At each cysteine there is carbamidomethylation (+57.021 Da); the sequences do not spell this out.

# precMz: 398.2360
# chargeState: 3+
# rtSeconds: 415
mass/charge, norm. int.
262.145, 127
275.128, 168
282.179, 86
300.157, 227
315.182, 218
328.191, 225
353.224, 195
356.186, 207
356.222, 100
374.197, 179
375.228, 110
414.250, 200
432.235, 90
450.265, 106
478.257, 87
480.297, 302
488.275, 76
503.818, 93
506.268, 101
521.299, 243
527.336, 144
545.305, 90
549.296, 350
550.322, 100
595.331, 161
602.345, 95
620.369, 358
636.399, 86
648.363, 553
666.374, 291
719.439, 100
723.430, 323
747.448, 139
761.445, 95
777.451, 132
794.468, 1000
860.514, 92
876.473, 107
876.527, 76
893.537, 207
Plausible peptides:
  ADLVASRPHVK (99%)
Modified residues: none
Elemental formula: C52H89N17O15
Calculated monoisotopic mass: 1191.6724 Da
Error: +11.5 ppm
Intensity explained: 39%
Cleavages seen: 6 of 10
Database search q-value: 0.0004
Taxon: Hordeum vulgare
Measured neutral mass: 1191.686 Da
Order taken from the database: A1-D2, P8-K11
Marked peaks: 480.297 -> y4+, 636.399 -> y5+, 723.430 -> y6+, 794.468 -> y7+, 893.537 -> y8+, 503.818 -> y9++, 300.157 -> b3+, 315.182 -> int ASR, 328.191 -> int DLV, 414.250 -> int VASR, 478.257 -> int SRPH

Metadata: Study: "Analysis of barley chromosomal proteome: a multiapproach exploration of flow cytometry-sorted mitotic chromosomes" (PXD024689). Source species: Hordeum vulgare. Recorded for this sample: strain: Morex. Enzymatic digestion was performed using trypsin. Instrument = maXis.